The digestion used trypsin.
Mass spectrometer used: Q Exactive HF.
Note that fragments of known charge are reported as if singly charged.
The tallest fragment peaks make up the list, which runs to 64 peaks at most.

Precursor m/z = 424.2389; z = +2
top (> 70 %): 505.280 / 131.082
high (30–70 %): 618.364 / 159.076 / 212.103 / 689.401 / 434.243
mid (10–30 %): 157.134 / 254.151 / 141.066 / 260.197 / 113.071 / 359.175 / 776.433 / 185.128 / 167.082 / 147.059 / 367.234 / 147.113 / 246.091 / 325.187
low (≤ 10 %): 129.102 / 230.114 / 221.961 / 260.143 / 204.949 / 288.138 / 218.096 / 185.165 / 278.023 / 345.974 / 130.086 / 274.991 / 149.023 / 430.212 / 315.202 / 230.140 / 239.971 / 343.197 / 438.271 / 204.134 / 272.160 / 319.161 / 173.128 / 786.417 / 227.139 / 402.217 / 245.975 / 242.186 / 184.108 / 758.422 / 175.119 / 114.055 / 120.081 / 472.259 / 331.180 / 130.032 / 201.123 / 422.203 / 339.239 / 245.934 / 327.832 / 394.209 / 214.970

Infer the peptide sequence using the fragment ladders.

Given a precursor m/z of 424.2389 and a charge of 2+, the neutral mass equals 846.463 Da.

From a start of water plus a proton (19.018), the y ions read from the C-terminal end:
y1 147.113: +128.095 = K
y2 260.197: +113.084 = L/I
y(n) 434.243: +174.046 = maybe S + S
y(n) 505.280: +71.037 = A
y(n) 618.364: +113.084 = L/I
y(n) 689.401: +71.037 = A
y(n) 776.433: +87.032 = S
The last y ion falls 71.04 short of MH+, which corresponds to A

Reading from the N-terminal end, the b series starts at a proton (1.007):
b2 159.076: +158.069 = a gap that may be A + S, or G + T (this step gives no order)
b3 230.114: +71.038 = A
b4 343.197: +113.083 = L/I

These steps get as far as ASALA[174.046 Da]LK, leaving the gaps open. L = Leu or Ile.

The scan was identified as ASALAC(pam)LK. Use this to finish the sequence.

174.046 Da is C(pam), whose residues add up to 174.046.
The whole peptide comes to 846.463 Da, against 846.463 measured.

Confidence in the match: very likely, 90%
Peak labels: [(147.113, "y1"), (260.197, "y2"), (434.243, "y3"), (505.280, "y4"), (618.364, "y5"), (689.401, "y6"), (776.433, "y7"), (159.076, "b2"), (230.114, "b3"), (343.197, "b4"), (129.102, "y1-H2O"), (130.086, "y1-NH3"), (242.186, "y2-H2O"), (758.422, "y7-H2O"), (141.066, "b2-H2O"), (212.103, "b3-H2O"), (325.187, "b4-H2O"), (131.082, "a2"), (315.202, "a4"), (157.134, "int(AL-CO)"), (185.128, "int(AL)"), (218.096, "int(AC(pam)-CO)"), (246.091, "int(AC(pam))"), (254.151, "int(SAL-H2O)"), (260.143, "int(C(pam)L-CO)"), (272.160, "int(SAL)"), (288.138, "int(C(pam)L)"), (359.175, "int(LAC(pam))"), (430.212, "int(ALAC(pam))"), (472.259, "int(LAC(pam)L)")]